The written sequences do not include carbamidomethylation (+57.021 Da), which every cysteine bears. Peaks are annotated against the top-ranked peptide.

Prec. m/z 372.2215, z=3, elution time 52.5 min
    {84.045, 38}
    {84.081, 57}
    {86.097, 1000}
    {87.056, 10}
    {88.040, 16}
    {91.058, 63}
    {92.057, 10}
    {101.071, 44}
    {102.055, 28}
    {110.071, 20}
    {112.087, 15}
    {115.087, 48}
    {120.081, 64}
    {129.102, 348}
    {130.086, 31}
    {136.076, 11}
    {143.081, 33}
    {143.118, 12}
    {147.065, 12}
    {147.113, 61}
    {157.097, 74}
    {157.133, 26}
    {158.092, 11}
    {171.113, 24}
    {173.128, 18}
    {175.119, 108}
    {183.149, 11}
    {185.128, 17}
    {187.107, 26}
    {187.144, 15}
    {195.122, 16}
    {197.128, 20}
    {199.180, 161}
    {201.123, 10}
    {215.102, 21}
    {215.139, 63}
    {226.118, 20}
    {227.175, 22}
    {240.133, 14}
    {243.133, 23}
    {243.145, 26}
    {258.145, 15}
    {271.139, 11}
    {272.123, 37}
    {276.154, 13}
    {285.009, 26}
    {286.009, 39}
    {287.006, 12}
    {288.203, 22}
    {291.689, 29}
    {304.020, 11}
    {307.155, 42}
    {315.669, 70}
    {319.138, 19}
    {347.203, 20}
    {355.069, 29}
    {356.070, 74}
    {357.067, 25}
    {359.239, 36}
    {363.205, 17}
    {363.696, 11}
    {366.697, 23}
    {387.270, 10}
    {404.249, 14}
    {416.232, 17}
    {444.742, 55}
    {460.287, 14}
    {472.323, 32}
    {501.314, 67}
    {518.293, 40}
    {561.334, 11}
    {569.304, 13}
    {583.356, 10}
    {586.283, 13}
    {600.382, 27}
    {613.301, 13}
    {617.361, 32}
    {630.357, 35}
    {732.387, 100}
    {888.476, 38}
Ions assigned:
147.113: y1 +K
276.154: y2 +E
404.249: y3 +K
518.293: y4 +N
617.361: y5 +V
732.387: y6 +D
366.697: y6^2+
416.232: y7^2+ +V
888.476: y8 +G
444.742: y8^2+
227.175: b2 +II
129.102: y1-H2O
130.086: y1-NH3
258.145: y2-H2O
199.180: a2
143.118: internal-IG-CO
157.097: internal-GV
171.113: internal-IG
187.107: internal-VD-CO
215.102: internal-VD
243.145: internal-NK
272.123: internal-GVD
84.045: immonium E-H2O
84.081: immonium K-NH3
86.097: immonium L/I
87.056: immonium N
88.040: immonium D
102.055: immonium E
Match: IIGVDVNKEK
Confidence: 99%
Chemical formula: C49H87N13O16; Calculated mass: 1113.6394 Da; Bond coverage: 8 of 9; Taxon: Homo sapiens; Neutral mass: 1113.643 Da; Stretches of unproven order: none

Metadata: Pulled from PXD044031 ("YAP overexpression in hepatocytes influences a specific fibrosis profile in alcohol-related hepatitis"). In terms of species, the sample is from Homo sapiens. The sample: material: liver tissue; extract: insoluble fraction (RIPA pellet re-extraction). Peptides were produced with trypsin as the protease. MS instrument: Q Exactive Plus | fragmentation: HCD.